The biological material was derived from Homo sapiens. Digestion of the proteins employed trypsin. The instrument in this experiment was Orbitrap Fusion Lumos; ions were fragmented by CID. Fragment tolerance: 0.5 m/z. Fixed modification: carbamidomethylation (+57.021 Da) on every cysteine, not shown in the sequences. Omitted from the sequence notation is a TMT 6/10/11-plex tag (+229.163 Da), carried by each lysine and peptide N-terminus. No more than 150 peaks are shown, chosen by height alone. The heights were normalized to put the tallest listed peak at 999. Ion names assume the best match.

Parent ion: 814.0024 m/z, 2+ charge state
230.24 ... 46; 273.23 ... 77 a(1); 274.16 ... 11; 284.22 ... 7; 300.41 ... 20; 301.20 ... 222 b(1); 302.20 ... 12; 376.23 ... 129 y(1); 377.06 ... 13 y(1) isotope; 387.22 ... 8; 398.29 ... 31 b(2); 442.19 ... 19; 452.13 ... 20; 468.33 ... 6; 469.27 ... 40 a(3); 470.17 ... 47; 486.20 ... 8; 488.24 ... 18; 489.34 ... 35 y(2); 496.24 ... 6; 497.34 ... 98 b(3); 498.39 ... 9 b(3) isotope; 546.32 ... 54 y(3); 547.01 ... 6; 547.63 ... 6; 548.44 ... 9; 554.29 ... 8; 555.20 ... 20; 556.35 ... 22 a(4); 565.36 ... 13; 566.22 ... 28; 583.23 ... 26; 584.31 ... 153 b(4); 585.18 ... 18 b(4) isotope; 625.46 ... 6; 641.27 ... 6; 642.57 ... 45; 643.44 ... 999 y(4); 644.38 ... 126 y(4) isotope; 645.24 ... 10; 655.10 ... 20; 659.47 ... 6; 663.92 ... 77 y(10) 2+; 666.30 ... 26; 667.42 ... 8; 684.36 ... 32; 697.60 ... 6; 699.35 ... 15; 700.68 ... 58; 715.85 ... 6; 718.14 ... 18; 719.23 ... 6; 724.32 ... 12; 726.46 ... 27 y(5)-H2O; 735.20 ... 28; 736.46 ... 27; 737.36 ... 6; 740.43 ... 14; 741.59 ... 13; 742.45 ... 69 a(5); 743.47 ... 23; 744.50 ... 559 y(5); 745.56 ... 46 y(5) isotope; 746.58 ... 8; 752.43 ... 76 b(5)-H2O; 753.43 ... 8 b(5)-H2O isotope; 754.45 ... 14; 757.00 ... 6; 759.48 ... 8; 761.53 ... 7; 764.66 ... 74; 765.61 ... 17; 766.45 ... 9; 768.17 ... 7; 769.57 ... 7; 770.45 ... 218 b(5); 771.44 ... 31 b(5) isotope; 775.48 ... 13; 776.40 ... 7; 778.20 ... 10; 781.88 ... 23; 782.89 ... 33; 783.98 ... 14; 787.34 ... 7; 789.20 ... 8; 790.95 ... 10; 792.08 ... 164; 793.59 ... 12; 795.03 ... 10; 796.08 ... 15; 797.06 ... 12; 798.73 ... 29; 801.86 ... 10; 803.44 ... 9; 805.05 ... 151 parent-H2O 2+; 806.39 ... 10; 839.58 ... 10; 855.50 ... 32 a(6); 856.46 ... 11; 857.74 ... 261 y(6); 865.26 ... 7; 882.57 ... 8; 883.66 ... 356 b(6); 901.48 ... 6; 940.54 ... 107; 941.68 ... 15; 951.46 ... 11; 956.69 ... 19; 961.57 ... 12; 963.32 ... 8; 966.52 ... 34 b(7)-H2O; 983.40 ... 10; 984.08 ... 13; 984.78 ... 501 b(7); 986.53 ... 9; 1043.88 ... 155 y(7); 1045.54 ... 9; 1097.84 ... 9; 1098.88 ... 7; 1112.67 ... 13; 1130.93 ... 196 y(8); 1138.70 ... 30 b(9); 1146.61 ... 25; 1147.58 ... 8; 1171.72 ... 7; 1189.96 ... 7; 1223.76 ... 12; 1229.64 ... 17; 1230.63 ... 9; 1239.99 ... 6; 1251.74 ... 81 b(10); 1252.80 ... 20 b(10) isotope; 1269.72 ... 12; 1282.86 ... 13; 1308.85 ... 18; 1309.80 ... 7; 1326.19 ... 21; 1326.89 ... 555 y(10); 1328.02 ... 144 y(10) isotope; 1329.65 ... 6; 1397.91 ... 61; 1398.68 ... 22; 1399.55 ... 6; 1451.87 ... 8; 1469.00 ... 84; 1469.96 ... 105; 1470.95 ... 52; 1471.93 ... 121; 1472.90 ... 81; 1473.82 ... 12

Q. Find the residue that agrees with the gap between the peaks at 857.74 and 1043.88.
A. The peaks are 186.14 apart, matching tryptophan (W) with residue mass 186.08.

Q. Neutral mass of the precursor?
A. 1625.990 Da, i.e. (m/z − 1.00728) × 2.

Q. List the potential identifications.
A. APVSWITPGLK
P(correct): 0.99

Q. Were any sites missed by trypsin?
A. No site was missed.

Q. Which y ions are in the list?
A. y1, y2, y3, y4, y5, y6, y7, y8 and y10.